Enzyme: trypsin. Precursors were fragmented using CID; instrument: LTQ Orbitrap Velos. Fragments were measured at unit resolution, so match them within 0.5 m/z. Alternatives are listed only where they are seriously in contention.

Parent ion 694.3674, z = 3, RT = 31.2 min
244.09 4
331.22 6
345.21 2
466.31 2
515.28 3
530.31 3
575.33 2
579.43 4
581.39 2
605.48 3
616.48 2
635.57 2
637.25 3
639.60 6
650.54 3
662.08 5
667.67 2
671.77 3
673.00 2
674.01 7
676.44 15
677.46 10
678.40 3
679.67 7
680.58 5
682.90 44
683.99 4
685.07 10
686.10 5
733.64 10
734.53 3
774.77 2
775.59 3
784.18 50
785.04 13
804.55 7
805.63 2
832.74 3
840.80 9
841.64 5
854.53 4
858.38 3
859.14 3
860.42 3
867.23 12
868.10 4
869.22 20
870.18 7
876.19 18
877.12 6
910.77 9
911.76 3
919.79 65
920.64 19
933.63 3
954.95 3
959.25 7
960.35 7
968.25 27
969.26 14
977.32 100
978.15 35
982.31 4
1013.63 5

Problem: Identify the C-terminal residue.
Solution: Lysine, i.e. K.

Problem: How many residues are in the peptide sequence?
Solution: Residues: 20.

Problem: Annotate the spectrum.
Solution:
331.22	y3
804.55	y8
733.64	y14++
784.18	y15++
840.80	y16++
869.22	y17++
919.79	y18++
977.32	y19++
244.09	b2
345.21	b3
515.28	b5
876.19	b17++
910.77	y18-H2O++
867.23	b17-H2O++
968.25	b19++ or y19-H2O++
805.63	y8 isotope

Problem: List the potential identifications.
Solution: KDTGITASVTFRPTSTSPSK (99%)

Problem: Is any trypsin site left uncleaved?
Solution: Total missed: 1 (after K1).